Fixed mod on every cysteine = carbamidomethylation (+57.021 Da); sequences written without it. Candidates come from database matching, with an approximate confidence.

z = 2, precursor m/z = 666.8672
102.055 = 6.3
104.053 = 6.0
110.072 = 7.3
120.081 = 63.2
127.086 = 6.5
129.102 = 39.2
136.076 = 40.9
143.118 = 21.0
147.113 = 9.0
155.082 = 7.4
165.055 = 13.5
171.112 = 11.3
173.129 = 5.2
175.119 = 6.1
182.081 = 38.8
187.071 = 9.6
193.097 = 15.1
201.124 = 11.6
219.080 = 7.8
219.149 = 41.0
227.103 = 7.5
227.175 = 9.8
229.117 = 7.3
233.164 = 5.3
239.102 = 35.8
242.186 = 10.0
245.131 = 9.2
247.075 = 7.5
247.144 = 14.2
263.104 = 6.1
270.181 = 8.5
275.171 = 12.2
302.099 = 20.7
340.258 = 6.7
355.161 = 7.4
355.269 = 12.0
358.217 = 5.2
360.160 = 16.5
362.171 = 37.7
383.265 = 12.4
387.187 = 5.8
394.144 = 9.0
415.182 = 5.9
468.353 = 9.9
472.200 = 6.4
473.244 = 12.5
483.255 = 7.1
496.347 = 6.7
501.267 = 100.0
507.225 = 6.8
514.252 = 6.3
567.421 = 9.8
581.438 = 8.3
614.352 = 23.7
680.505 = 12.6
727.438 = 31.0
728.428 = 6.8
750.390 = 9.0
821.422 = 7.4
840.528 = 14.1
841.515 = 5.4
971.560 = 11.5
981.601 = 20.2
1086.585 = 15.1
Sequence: VFDMLLIPEGAK [almost certain]
Theoretical neutral mass: 1331.7159 Da
Mass error: +3.0 ppm
Backbone bonds with an ion: 7 of 11
From protein: Phenylalanine--tRNA ligase beta subunit (pheT, B0MJ29)
Location: 535-546
Protein's organism: Anaerostipes caccae
Measured neutral mass: 1331.720 Da
Matched peaks:
ion	m/z
y1	147.113
y3	275.171
y5	501.267
y6	614.352
y7	727.438
y9	971.560
y10	1086.585
b2	247.144
b3	362.171
y1-H2O	129.102
y2-NH3	201.124
y4-NH3	387.187
y5-H2O	483.255
a2	219.149
int(EG)	187.071
int(DM-CO)	219.080
int(PE)	227.103
int(LL)	227.175
int(ML)	245.131
int(DM)	247.075
int(FD)	263.104
int(LLI)	340.258
int(PEGA)	355.161
int(MLL)	358.217
int(DML)	360.160
int(FDM)	394.144
int(DMLL)	473.244
int(FDML)	507.225
imm E	102.055
imm M	104.053
imm F	120.081

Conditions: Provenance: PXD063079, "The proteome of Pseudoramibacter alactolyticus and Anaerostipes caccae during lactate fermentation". Species listed for the study: Anaerostipes caccae and Pseudoramibacter alactolyticus. Sample conditions: material: cells; time: mid-exponential phase. Proteolytic enzyme: trypsin. The measurements used Q Exactive as the mass spectrometer and HCD for fragmentation.